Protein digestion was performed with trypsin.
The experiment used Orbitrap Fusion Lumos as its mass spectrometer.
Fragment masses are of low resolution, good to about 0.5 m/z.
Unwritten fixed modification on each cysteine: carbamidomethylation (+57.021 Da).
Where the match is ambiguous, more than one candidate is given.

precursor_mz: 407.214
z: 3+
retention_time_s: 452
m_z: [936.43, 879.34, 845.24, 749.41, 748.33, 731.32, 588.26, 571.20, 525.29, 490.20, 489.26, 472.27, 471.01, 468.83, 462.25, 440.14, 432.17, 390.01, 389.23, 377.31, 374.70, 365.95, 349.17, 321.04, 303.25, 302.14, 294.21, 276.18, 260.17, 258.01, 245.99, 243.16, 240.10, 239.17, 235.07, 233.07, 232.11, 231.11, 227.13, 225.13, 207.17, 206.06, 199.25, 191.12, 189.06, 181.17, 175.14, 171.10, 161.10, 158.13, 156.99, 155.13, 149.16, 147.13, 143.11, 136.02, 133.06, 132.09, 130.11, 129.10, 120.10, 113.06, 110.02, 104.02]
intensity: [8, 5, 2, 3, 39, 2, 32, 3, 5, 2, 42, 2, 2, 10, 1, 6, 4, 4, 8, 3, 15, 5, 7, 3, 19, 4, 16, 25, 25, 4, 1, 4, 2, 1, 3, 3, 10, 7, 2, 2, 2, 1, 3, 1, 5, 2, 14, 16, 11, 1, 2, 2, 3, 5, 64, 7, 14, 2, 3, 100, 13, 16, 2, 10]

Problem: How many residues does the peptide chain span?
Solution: 11 residues.

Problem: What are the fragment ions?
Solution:
y1 +R: 175.14
y2 +K: 303.25
y3 +E: 432.17
y4 +G: 489.26
y5 +V: 588.26
y6 +C: 748.33
y6++: 374.70
y7 +M: 879.34
y7++: 440.14
y8 +G: 936.43
y8++: 468.83
y9++ +L: 525.29
b2 +GL: 171.10
b5 +LGM: 472.27
b7 +CV: 731.32
a2: 143.11
imm(M): 104.02
y4 13C: 490.20
y6 13C: 749.41

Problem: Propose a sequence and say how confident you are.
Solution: GLLGMCVGEKR
Match probability: 99%

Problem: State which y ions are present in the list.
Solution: y1, y2, y3, y4, y5, y6, y7, y8 and y9.